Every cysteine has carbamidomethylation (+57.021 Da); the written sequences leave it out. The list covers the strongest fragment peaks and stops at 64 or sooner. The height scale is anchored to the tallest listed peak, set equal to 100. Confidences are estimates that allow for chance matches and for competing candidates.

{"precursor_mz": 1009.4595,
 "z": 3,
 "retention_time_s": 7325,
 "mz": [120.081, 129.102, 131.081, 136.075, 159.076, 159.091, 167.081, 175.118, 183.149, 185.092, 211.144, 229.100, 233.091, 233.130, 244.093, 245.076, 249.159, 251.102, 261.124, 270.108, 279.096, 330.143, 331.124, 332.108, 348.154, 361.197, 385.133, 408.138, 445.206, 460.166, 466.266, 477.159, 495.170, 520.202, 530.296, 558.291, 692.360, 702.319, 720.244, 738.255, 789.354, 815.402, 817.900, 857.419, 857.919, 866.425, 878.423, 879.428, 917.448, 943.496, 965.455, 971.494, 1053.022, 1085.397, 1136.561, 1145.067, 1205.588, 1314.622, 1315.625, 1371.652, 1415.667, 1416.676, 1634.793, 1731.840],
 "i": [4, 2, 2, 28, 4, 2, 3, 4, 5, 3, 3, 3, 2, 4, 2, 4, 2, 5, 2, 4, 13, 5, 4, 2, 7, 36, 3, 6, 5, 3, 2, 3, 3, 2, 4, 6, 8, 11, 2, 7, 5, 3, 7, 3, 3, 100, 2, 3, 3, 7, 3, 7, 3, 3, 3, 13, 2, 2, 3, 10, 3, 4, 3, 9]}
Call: YDESAGDPSYPIPPGFQFDKLPEDWR
Confidence: 90%
Molecular formula: C140H192N32O44; Bond coverage: 14 of 25; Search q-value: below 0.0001; Protein: (thale cress) hypothetical protein (AXX17_At1g48980, A0A178W6Q7)
Identified fragments:
ion	m/z
Imm-F	120.081
SA-CO internal	131.081
Imm-Y	136.075
SA internal	159.076
Imm-W	159.091
PS-H2O internal	167.081
y1	175.118
PI-CO internal	183.149
PS internal	185.092
PI internal	211.144
AGD internal	244.093
DE internal	245.076
a2	251.102
YP internal	261.124
GDP internal	270.108
b2	279.096
PSY-H2O internal	330.143
SAGD internal	331.124
DES internal	332.108
PSY internal	348.154
y2	361.197
b3	408.138
PSYP internal	445.206
b4-H2O	477.159
b4	495.170
PSYPI internal	558.291
y5	702.319
b7-H2O	720.244
b7	738.255
y6	815.402
y13(2+)	817.900
y14-H2O(2+)	857.419
y14-NH3(2+)	857.919
y14(2+)	866.425
y7	943.496
y16(2+)	971.494
y17(2+)	1053.022
b10	1085.397
y19-NH3(2+)	1136.561
y19(2+)	1145.067
y9	1205.588
y13	1634.793
y14	1731.840

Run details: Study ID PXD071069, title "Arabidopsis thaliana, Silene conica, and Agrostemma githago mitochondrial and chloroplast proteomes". Conditions of this sample: organism: Arabidopsis thaliana; strain: Col-0; material: purified chloroplasts from rosette leaves; time: about 9 weeks after sowing; medium: potting mix, short day (10 h light); extract: PreOmics iST lysis, S-trap tryptic digest. Proteins were digested with trypsin. Acquisition: HCD on Q Exactive HF.